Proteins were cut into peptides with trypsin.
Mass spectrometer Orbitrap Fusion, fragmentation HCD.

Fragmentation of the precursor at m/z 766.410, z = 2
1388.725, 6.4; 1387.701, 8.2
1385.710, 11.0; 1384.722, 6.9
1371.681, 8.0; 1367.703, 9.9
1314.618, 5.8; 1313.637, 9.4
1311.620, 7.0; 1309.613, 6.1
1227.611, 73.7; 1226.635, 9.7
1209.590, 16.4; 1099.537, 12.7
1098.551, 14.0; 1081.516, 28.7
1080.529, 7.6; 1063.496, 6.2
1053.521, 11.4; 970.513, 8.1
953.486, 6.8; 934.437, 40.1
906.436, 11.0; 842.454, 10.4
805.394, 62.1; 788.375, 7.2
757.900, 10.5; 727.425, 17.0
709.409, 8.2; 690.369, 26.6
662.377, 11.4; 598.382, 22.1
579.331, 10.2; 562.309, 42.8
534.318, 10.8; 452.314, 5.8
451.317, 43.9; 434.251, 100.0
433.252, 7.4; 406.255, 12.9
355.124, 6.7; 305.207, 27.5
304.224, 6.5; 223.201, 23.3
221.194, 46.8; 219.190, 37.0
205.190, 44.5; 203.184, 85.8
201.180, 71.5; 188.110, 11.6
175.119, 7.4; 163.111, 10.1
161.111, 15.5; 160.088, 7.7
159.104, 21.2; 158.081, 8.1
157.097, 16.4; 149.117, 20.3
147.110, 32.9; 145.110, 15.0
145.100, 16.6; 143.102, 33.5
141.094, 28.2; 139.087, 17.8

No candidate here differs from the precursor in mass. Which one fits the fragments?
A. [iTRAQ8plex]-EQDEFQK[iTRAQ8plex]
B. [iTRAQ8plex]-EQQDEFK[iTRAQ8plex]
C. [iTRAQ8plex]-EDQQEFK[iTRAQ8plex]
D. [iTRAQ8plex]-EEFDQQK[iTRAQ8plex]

[iTRAQ8plex]-EQQDEFK[iTRAQ8plex], listed as B.

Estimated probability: 99%
Peak identities:
y1	451.317
y2	598.382
y3	727.425
y4	842.454
y5	970.513
y6	1098.551
b1	434.251
b2	562.309
b3	690.369
b4	805.394
b5	934.437
b6	1081.516
y3-18	709.409
y5-17	953.486
b4-17	788.375
b6-18	1063.496
a1	406.255
a2	534.318
a3	662.377
a5	906.436
p-17^2	757.900